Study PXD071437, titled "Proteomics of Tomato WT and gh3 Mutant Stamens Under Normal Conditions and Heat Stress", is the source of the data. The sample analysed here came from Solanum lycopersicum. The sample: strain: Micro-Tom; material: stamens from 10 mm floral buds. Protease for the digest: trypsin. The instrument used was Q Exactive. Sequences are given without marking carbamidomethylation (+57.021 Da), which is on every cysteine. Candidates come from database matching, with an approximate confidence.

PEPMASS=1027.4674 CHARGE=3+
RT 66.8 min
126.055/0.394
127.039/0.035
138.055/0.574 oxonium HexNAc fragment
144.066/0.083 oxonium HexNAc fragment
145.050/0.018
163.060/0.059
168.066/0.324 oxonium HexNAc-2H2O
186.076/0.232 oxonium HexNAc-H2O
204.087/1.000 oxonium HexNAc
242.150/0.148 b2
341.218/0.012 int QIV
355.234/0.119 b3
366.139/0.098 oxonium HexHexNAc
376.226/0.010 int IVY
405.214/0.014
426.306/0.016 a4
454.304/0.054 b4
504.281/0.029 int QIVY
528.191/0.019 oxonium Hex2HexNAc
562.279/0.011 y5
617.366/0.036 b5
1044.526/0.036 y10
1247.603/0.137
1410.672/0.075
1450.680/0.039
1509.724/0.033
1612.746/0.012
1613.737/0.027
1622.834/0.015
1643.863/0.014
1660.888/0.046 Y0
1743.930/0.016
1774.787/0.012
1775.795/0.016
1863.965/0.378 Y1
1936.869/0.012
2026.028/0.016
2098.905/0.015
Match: IQIVYPN[+1419.5022]GTLAMNAR 90%
Intensity explained: 77%
Bond coverage: 5 of 14
Order taken from the database: I1-Q2, P6-L10, A11-R15